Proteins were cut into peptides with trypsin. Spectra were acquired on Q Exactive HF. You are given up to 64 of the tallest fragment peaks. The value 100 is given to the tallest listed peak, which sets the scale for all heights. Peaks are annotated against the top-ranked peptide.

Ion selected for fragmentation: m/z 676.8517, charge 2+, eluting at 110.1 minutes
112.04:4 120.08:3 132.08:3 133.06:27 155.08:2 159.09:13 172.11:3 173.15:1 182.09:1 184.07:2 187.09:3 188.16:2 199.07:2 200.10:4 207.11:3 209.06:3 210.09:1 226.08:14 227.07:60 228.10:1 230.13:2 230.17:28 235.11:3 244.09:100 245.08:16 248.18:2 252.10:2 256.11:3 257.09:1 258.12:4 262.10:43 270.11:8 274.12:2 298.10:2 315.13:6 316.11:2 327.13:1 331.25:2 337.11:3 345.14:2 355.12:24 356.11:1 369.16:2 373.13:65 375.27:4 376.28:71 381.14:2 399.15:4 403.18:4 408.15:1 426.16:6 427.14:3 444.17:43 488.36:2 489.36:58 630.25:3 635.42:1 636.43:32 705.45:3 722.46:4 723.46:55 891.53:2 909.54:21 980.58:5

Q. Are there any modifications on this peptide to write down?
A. Yes; acetylation on the N-terminus and a TMT 6/10/11-plex tag on K9.

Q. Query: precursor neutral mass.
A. 1351.689 Da, i.e. (m/z − 1.00728) × 2.

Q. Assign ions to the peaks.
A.
- imm(F), 120.08
- imm(W), 159.09
- internal QA-CO, 172.11
- internal QA, 200.10
- internal SF-CO, 207.11
- b2-H2O, 227.07
- internal AW-CO, 230.13
- tag ion, 230.17
- internal SF, 235.11
- internal DQ, 244.09
- b2, 245.08
- internal WS-H2O, 256.11
- internal AW, 258.12
- internal WS, 274.12
- internal DQA, 315.13
- a3, 345.14
- b3-H2O, 355.12
- b3-NH3, 356.11
- b3, 373.13
- y1, 376.28
- b4-H2O, 426.16
- b4-NH3, 427.14
- b4, 444.17
- y2, 489.36
- b5, 630.25
- y3, 636.43
- y4-H2O, 705.45
- y4, 723.46
- y5-H2O, 891.53
- y5, 909.54
- y6, 980.58

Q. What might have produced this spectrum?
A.
1) [+42.0106]-SDQAWSFLK[+229.1629], 99%

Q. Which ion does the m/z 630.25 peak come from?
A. At m/z 630.25: b5, corresponding to the first 5 residues (SDQAW), charge 1+.

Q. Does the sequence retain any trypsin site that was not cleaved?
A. No, none.

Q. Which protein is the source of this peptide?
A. ADP/ATP translocase (SLC25A4, A0A9L0R3S6), residues 67 to 75.

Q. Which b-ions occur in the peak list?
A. b2, b3, b4 and b5.